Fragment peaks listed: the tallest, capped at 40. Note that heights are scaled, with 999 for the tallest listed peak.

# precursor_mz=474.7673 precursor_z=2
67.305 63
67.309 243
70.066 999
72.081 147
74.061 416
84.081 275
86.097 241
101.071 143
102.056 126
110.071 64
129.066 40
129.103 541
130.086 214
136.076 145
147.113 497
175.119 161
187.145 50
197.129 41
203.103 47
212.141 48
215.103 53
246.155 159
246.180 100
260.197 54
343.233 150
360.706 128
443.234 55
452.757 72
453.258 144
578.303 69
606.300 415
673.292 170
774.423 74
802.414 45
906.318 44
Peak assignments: 147.113 -> y(1) +K; 246.180 -> y(2) +V; 343.233 -> y(3) +P; 443.234 -> b(5); 606.300 -> b(6) +Y; 802.414 -> b(8) +PV; 129.103 -> y(1)-H2O; 130.086 -> y(1)-NH3; 774.423 -> y(8)-H2O; 578.303 -> a(6); 197.129 -> int(PV); 70.066 -> P immonium; 72.081 -> V immonium; 84.081 -> K-NH3 immonium; 136.076 -> Y immonium
Ranked matches:
1) RAASGYPVK (prob. 0.98)
Modifications: none
Elemental formula: C42H69N13O12
Calculated monoisotopic mass: 947.5189 Da
Explained intensity: 60%
From protein: Valine--tRNA ligase (VARS1, P26640)
Neutral mass: 947.520 Da
Residues whose order the peaks leave open: R1-G5

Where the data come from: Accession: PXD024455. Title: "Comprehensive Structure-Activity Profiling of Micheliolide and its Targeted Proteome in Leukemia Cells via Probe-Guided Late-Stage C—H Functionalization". Sample: Homo sapiens. Proteolysis: trypsin. Mass spectrometer Q Exactive Plus, fragmentation HCD.